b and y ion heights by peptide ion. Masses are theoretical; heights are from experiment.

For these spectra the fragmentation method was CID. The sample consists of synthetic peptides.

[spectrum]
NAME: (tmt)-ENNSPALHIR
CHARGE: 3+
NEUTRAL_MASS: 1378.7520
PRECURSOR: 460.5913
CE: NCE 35
175.12 100 <y1>,
288.20 200 <y2>,
353.72 699 <y6^2>,
359.21 200 <b1>,
397.24 200 <y7^2>,
425.26 500 <y3>,
454.26 200 <y8^2>,
473.26 200 <b2>,
538.35 500 <y4>,
546.79 200 <b8^2>,
587.30 599 <b3>,
603.33 400 <b9^2>,
609.38 300 <y5>,
674.33 500 <b4>,
706.44 999 <y6>

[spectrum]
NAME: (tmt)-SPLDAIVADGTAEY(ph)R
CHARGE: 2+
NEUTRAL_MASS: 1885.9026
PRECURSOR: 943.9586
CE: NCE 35
317.20 70 <b1>,
414.26 40 <b2>,
418.15 110 <y2>,
527.34 80 <b3>,
547.19 20 <y3>,
587.76 40 <y10^2>,
618.23 40 <y4>,
623.28 30 <y11^2>,
642.37 579 <b4>,
680.79 30 <y12^2>,
713.40 150 <b5>,
719.28 40 <y5>,
737.33 20 <y13^2>,
776.30 669 <y6>,
785.86 60 <y14^2>,
826.49 230 <b6>,
891.32 120 <y7>,
925.56 999 <b7>,
962.36 140 <y8>,
996.59 60 <b8>,
1061.43 130 <y9>,
1111.62 569 <b9>,
1168.64 30 <b10>,
1174.51 90 <y10>,
1245.55 440 <y11>,
1269.69 40 <b11>,
1340.73 20 <b12>,
1360.58 50 <y12>,
1469.77 70 <b13>,
1473.66 40 <y13>,
1570.71 110 <y14>,
1712.80 40 <b14>

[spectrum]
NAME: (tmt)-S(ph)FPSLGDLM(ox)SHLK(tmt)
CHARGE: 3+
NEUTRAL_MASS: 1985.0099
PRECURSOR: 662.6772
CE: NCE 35
313.71 60 <y3^2>,
357.23 50 <y4^2>,
376.28 270 <y1>,
397.17 40 <b1>,
430.75 40 <y5^2>,
487.29 200 <y6^2>,
489.36 240 <y2>,
544.24 80 <b2>,
544.80 20 <y7^2>,
573.31 80 <y8^2>,
626.42 180 <y3>,
629.85 769 <y9^2>,
641.29 999 <b3>,
673.37 20 <y10^2>,
713.45 150 <y4>,
721.90 70 <y11^2>,
728.32 20 <b4>,
749.34 90 <b11^2>,
795.43 120 <y12^2>,
805.88 90 <b12^2>,
841.41 30 <b5>,
860.49 20 <y5>,
898.43 20 <b6>,
1013.45 110 <b7>,
1126.54 30 <b8>

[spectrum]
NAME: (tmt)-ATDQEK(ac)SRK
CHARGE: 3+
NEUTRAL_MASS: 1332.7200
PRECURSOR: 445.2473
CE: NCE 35
147.11 30 <y1>,
280.68 210 <y4^2>,
301.21 60 <b1>,
303.21 170 <y2>,
345.20 120 <y5^2>,
390.25 270 <y3>,
402.26 150 <b2>,
409.23 460 <y6^2>,
466.74 30 <y7^2>,
472.75 10 <b6^2>,
516.26 50 <b7^2>,
517.28 999 <b3>,
560.35 290 <y4>,
594.31 300 <b8^2>,
645.34 160 <b4>,
689.39 140 <y5>,
774.38 90 <b5>,
817.45 140 <y6>

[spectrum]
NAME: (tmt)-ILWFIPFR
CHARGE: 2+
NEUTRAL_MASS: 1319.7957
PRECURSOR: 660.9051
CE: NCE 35
322.19 20 <y2>,
343.25 589 <b1>,
419.24 350 <y3>,
433.24 30 <y6^2>,
456.34 460 <b2>,
532.32 170 <y4>,
642.42 370 <b3>,
679.39 310 <y5>,
789.49 669 <b4>,
865.47 729 <y6>,
902.57 979 <b5>,
978.56 999 <y7>,
999.62 10 <b6>,
1146.69 180 <b7>

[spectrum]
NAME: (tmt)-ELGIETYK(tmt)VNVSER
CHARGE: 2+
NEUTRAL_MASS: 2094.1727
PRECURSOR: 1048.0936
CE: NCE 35
359.21 278 <b1>,
391.19 78 <y3>,
472.30 233 <b2>,
490.26 55 <y4>,
529.32 455 <b3>,
604.30 211 <y5>,
612.35 22 <y8^2>,
642.40 311 <b4>,
662.87 89 <y9^2>,
696.91 178 <b8^2>,
703.37 244 <y6>,
727.40 78 <y10^2>,
746.44 78 <b9^2>,
771.45 577 <b5>,
783.94 55 <y11^2>,
803.47 333 <b10^2>,
812.45 233 <y12^2>,
853.00 233 <b11^2>,
868.99 999 <y13^2>,
872.49 155 <b6>,
896.52 189 <b12^2>,
961.04 300 <b13^2>,
1035.56 67 <b7>,
1060.63 200 <y7>,
1223.69 211 <y8>,
1324.74 544 <y9>,
1392.81 233 <b8>,
1453.78 444 <y10>,
1491.88 155 <b9>,
1566.87 166 <y11>,
1605.93 89 <b10>,
1623.89 366 <y12>,
1704.99 89 <b11>,
1736.97 255 <y13>,
1921.07 289 <b13>

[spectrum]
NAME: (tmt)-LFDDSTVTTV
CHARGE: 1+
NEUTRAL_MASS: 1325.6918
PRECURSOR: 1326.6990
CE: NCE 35
490.32 80 <b2>,
605.35 549 <b3>,
607.33 20 <y6>,
720.38 999 <b4>,
722.36 40 <y7>,
807.41 190 <b5>,
908.46 420 <b6>,
1007.52 599 <b7>,
1108.57 240 <b8>,
1209.62 80 <b9>

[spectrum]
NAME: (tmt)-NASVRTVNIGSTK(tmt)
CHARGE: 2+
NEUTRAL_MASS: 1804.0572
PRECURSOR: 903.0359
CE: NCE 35
344.21 143 <b1>,
376.28 500 <y1>,
415.25 214 <b2>,
474.29 71 <y7^2>,
477.32 71 <y2>,
502.28 285 <b3>,
564.36 143 <y3>,
592.85 143 <b9^2>,
601.35 428 <b4>,
621.38 714 <y4>,
652.40 143 <y10^2>,
664.88 143 <b11^2>,
695.91 143 <y11^2>,
715.40 285 <b12^2>,
731.43 500 <y12^2>,
734.46 285 <y5>,
757.45 357 <b5>,
848.50 357 <y6>,
858.50 999 <b6>,
947.57 143 <y7>,
957.57 71 <b7>,
1048.62 285 <y8>,
1071.61 214 <b8>,
1184.69 143 <b9>,
1204.72 143 <y9>,
1241.72 214 <b10>,
1303.79 143 <y10>,
1328.75 143 <b11>,
1390.82 71 <y11>,
1429.80 143 <b12>

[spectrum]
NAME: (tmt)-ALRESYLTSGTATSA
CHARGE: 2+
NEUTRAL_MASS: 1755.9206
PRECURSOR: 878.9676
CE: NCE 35
414.29 30 <b2>,
531.81 120 <b7^2>,
570.39 40 <b3>,
582.33 20 <b8^2>,
594.27 100 <y7>,
625.85 60 <b9^2>,
654.36 110 <b10^2>,
672.33 30 <y13^2>,
695.32 200 <y8>,
699.44 70 <b4>,
704.89 669 <b11^2>,
728.87 50 <y14^2>,
740.40 999 <b12^2>,
786.47 140 <b5>,
790.93 909 <b13^2>,
808.40 50 <y9>,
834.44 659 <b14^2>,
949.53 130 <b6>,
1062.61 370 <b7>,
1163.66 190 <b8>,
1250.69 100 <b9>,
1307.72 90 <b10>,
1343.64 40 <y13>,
1408.76 70 <b11>,
1456.73 40 <y14>,
1479.80 140 <b12>,
1580.85 30 <b13>

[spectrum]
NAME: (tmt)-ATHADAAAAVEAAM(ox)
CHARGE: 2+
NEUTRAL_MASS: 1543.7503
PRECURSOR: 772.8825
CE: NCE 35
237.09 20 <y2>,
301.21 10 <b1>,
308.13 30 <y3>,
434.23 40 <b7^2>,
437.17 50 <y4>,
469.75 100 <b8^2>,
505.27 180 <b9^2>,
536.24 40 <y5>,
539.31 40 <b3>,
554.80 240 <b10^2>,
607.28 30 <y6>,
610.35 20 <b4>,
619.32 549 <b11^2>,
654.84 999 <b12^2>,
678.31 30 <y7>,
690.36 440 <b13^2>,
725.38 60 <b5>,
749.35 30 <y8>,
796.42 30 <b6>,
867.45 60 <b7>,
938.49 90 <b8>,
1009.53 120 <b9>,
1108.59 210 <b10>,
1237.64 100 <b11>,
1308.67 60 <b12>

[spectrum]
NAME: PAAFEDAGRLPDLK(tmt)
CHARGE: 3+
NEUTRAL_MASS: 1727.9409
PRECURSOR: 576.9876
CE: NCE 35
169.10 44 <b2>,
240.13 147 <b3>,
351.22 88 <y4^2>,
376.28 235 <y1>,
387.20 59 <b4>,
407.77 44 <y5^2>,
458.22 147 <b9^2>,
485.82 44 <y6^2>,
489.36 206 <y2>,
514.76 279 <b10^2>,
516.25 162 <b5>,
549.85 617 <y8^2>,
563.29 529 <b11^2>,
604.39 29 <y3>,
607.36 411 <y9^2>,
620.80 250 <b12^2>,
631.27 132 <b6>,
671.88 529 <y10^2>,
677.34 73 <b13^2>,
701.44 132 <y4>,
702.31 132 <b7>,
745.41 588 <y11^2>,
759.33 29 <b8>,
780.93 999 <y12^2>,
814.52 15 <y5>,
816.45 235 <y13^2>,
1028.52 29 <b10>

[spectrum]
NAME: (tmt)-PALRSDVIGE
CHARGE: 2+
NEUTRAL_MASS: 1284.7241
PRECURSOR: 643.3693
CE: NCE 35
205.08 30 <y2>,
318.17 20 <y3>,
377.74 20 <b5^2>,
398.26 50 <b2>,
435.26 999 <b6^2>,
484.79 220 <b7^2>,
511.34 70 <b3>,
532.26 20 <y5>,
541.33 410 <b8^2>,
569.84 260 <b9^2>,
619.29 30 <y6>,
667.45 20 <b4>,
775.39 30 <y7>,
869.50 60 <b6>,
888.48 60 <y8>,
959.52 30 <y9>,
968.57 90 <b7>,
1081.66 50 <b8>,
1138.68 20 <b9>

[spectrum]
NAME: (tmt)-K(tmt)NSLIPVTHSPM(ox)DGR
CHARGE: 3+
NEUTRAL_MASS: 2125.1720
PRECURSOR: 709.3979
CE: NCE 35
232.14 105 <y2>,
394.76 105 <b3^2>,
451.30 473 <b4^2>,
458.70 53 <y8^2>,
494.20 158 <y4>,
507.84 999 <b5^2>,
508.23 526 <y9^2>,
556.76 526 <y10^2>,
591.26 105 <y5>,
605.90 210 <b7^2>,
656.42 263 <b8^2>,
678.29 315 <y6>,
701.47 105 <b2>,
724.95 53 <b9^2>,
768.47 105 <b10^2>,
788.50 53 <b3>,
815.35 105 <y7>,
901.59 105 <b4>,
916.39 263 <y8>,
948.03 526 <b13^2>,
976.54 53 <b14^2>,
1014.67 368 <b5>,
1015.46 210 <y9>,
1112.52 368 <y10>